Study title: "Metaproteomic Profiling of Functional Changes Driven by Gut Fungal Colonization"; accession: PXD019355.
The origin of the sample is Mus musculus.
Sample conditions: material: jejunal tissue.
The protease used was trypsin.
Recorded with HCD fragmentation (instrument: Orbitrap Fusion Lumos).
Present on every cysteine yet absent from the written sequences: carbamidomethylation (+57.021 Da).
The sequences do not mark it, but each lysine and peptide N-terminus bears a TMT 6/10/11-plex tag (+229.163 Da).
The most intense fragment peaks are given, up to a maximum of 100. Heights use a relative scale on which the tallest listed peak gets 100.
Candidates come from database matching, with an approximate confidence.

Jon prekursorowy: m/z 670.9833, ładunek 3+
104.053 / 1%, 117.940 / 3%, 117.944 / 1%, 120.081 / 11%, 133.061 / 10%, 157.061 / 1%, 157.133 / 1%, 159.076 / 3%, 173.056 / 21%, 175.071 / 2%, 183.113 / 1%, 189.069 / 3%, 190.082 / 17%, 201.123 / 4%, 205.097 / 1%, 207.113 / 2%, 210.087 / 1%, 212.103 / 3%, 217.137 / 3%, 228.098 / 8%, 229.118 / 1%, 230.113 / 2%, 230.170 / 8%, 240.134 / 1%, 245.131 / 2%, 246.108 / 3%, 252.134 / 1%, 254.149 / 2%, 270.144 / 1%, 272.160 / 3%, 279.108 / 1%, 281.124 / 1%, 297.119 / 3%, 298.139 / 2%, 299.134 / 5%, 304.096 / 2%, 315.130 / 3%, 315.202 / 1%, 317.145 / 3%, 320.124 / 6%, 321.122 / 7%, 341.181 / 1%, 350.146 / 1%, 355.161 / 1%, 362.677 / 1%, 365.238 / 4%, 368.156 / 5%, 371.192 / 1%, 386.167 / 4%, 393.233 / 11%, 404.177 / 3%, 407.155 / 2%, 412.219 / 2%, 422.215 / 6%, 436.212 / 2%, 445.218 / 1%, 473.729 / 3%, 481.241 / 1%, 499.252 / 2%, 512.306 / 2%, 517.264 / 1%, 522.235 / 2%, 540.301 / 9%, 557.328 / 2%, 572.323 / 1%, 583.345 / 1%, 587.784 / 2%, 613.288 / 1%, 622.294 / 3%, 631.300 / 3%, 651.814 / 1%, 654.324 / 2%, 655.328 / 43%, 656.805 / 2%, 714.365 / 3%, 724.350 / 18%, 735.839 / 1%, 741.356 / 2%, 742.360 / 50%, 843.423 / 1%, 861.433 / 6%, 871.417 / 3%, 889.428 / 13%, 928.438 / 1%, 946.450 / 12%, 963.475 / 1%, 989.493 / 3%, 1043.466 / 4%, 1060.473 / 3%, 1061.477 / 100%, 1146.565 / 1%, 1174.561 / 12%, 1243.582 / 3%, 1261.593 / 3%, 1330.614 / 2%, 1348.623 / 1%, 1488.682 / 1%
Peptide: YFDSFGDLSSASAIMGN
Confidence: near certain, 99%
Mods: only the fixed ones; Molecular formula: C86[13C]4H132N19[15N]O30S; Error: +1.8 ppm; Cleavages seen: 13 of 16; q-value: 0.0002
Peak assignments: 1061.477 is b_7+; 742.360 is b_4+; 655.328 is b_3+; 173.056 is y_2-NH3+; 724.350 is b_4-H2O+; 190.082 is y_2+; 889.428 is b_5+; 946.450 is b_6+; 1174.561 is b_8+; 393.233 is b_1+; 120.081 is immonium F; 133.061 is y_1+; 540.301 is b_2+; 230.170 is cleaved tag; 228.098 is internal SSA-H2O; 321.122 is y_3+; 861.433 is a_5+; 320.124 is internal FGD; 201.123 is internal LS; 1043.466 is b_7-H2O+; 365.238 is a_1+; 871.417 is b_5-H2O+; 714.365 is a_4+; 1261.593 is b_9+; 272.160 is internal SAI; 212.103 is internal ASA-H2O; 189.069 is internal MG; 217.137 is internal IM-CO; 1243.582 is b_9-H2O+; 246.108 is internal SSA; 159.076 is internal SA; 317.145 is internal SASA; 512.306 is a_2+; 1330.614 is b_10-H2O+; 245.131 is internal IM; 407.155 is internal DSFG; 230.113 is internal ASA; 175.071 is internal SS; 254.149 is internal SAI-H2O; 304.096 is y_3-NH3+; 1146.565 is a_8+; 183.113 is internal LS-H2O; 157.061 is internal SS-H2O; 928.438 is b_6-H2O+; 1488.682 is b_12-H2O+; 205.097 is internal FG; 104.053 is immonium M; 229.118 is internal DL; 1348.623 is b_10+